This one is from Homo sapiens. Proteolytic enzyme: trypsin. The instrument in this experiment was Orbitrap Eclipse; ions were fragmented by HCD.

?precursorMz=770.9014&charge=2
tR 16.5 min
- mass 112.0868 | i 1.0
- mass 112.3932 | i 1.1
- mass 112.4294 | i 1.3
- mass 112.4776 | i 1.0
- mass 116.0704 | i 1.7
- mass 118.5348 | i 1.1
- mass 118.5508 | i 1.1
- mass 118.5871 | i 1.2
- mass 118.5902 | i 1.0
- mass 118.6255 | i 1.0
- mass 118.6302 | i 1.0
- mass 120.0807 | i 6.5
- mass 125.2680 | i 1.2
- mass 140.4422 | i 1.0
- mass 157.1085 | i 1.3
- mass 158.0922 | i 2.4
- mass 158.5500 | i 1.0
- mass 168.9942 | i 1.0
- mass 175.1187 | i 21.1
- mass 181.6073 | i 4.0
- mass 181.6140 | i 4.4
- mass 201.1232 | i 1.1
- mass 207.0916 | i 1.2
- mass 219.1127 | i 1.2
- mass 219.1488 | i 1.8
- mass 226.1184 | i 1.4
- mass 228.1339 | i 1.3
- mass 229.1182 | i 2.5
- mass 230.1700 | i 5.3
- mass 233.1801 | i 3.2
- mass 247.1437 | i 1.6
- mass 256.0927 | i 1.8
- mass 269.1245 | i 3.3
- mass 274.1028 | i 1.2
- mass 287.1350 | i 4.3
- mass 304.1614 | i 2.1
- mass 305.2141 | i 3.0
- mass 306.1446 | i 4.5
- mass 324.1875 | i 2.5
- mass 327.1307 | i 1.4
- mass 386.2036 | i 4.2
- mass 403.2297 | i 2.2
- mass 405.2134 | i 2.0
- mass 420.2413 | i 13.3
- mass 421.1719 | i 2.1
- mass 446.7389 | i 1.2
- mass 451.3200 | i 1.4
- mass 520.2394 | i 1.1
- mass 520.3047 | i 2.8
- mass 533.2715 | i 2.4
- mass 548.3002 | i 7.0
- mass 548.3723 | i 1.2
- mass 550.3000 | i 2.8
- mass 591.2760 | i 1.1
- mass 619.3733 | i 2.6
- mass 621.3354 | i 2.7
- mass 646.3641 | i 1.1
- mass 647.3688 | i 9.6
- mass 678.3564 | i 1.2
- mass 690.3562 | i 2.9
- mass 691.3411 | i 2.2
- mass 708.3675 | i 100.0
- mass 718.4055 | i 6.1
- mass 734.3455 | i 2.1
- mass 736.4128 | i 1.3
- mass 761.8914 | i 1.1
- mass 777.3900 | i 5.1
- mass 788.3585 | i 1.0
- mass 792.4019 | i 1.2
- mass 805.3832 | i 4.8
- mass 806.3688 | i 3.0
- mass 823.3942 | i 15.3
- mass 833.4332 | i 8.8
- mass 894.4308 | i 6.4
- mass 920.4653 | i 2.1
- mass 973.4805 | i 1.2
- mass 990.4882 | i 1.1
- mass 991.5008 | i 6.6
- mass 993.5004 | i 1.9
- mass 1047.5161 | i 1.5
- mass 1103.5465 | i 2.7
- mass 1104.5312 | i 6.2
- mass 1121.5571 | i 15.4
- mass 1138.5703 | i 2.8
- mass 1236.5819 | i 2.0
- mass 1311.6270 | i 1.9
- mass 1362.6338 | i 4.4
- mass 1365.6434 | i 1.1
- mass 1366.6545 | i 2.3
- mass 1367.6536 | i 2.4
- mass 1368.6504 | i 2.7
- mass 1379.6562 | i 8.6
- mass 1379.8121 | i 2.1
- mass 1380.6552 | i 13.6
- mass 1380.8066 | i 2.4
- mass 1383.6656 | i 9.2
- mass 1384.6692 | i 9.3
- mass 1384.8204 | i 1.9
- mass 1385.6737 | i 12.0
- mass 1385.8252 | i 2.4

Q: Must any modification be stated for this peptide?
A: Yes, this peptide carries a TMTpro tag on the N-terminus and deamidation on N5.

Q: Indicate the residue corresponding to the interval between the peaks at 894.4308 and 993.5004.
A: The two peaks differ by 99.0696; this matches valine (V), residue mass 99.0684.

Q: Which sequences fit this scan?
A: (tmtpro)-DQVAN(deam)SAFVER (confidence 0.99)

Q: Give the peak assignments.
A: [(112.0868, "immonium R-NH3"), (120.0807, "immonium F"), (157.1085, "y1-H2O"), (158.0922, "y1-NH3"), (175.1187, "y1"), (201.1232, "int VE-CO"), (219.1127, "int AF"), (219.1488, "int FV-CO"), (228.1339, "int QV"), (229.1182, "int VE"), (247.1437, "int FV"), (256.0927, "int AN(deam)S-H2O"), (274.1028, "int AN(deam)S"), (287.1350, "y2-NH3"), (304.1614, "y2"), (305.2141, "whole tag"), (306.1446, "int SAF"), (386.2036, "y3-NH3"), (403.2297, "y3"), (405.2134, "int SAFV"), (420.2413, "b1"), (421.1719, "int N(deam)SAF"), (520.3047, "a2"), (533.2715, "y4-NH3"), (548.3002, "b2"), (550.3000, "y4"), (619.3733, "a3"), (621.3354, "y5"), (647.3688, "b3"), (690.3562, "y6-H2O"), (691.3411, "y6-NH3"), (708.3675, "y6"), (718.4055, "b4"), (761.8914, "p-H2O++"), (805.3832, "y7-H2O"), (806.3688, "y7-NH3"), (823.3942, "y7"), (833.4332, "b5"), (894.4308, "y8"), (920.4653, "b6"), (991.5008, "b7"), (993.5004, "y9"), (1103.5465, "y10-H2O"), (1104.5312, "y10-NH3"), (1121.5571, "y10"), (1138.5703, "b8")]

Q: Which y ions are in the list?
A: y1, y2, y3, y4, y5, y6, y7, y8, y9 and y10.

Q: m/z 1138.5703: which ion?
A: mz=1138.5703; ion=b8; description=the first 8 residues (DQVANSAF), charge 1+